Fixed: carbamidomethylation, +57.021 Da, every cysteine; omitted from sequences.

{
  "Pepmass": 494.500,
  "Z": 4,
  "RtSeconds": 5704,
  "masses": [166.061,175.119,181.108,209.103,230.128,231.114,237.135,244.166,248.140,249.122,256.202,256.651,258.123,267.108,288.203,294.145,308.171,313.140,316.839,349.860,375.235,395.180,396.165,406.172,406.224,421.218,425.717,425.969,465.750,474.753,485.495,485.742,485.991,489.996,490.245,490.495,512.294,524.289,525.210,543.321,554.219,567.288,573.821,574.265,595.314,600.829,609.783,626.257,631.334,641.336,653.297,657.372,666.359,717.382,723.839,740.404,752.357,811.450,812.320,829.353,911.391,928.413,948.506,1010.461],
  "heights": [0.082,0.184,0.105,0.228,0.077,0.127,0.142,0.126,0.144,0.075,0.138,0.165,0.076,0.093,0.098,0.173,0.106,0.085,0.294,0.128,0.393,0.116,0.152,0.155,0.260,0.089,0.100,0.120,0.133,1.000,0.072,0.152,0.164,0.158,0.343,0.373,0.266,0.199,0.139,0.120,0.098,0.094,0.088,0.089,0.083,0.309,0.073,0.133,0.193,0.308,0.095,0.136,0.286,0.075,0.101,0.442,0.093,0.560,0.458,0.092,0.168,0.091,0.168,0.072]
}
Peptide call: QFHETADVVHAVEHSLR
Certainty: confident
Calculated monoisotopic mass: 1973.9708 Da
Bonds covered: 13 of 16
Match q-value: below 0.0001
From protein: Malonyl CoA-acyl carrier protein transacylase (fabD, O67041)
Protein positions: 38-54
Precursor neutral mass: 1973.971 Da
Peak assignments:
474.753 y8++
812.320 b7-NH3+
740.404 y6+
375.235 y3+
490.495 parent-NH3++++ 13C
490.245 parent-NH3++++
641.336 y5+
316.839 y8+++
512.294 y4+
406.224 y7++
209.103 internal HA
524.289 y9++
631.334 y11++
175.119 y1+
948.506 y8+
911.391 b8-NH3+
256.651 y4++
489.996 parent-H2O++++
406.172 b7-H2O++
396.165 b3-NH3+
248.140 a2+
237.135 internal VH
525.210 b4-NH3+
626.257 b5-NH3+
465.750 y8-H2O++
349.860 y9+++
425.969 y15++++ 13C
395.180 b3-H2O+
308.171 internal VHA
181.108 internal HA-CO
723.839 b13-NH3++
425.717 y15++++
288.203 y2+
567.288 y15+++
267.108 internal HE
829.353 b7+
928.413 b8+
574.265 b10-NH3++
573.821 y10++
313.140 b5-H2O++
258.123 b2-H2O+
717.382 y13++
609.783 b11-NH3++
1010.461 b9-NH3+

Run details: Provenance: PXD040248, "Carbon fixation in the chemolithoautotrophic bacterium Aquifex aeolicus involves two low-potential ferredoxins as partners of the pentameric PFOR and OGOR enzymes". Derived from Aquifex aeolicus. Sample details: strain: VF5; material: cells; medium: SME mineral medium with H2/CO2 and thiosulfate; time: late exponential phase; extract: soluble fraction. The digest was prepared with trypsin. Spectra were acquired by HCD fragmentation; the instrument was Q Exactive.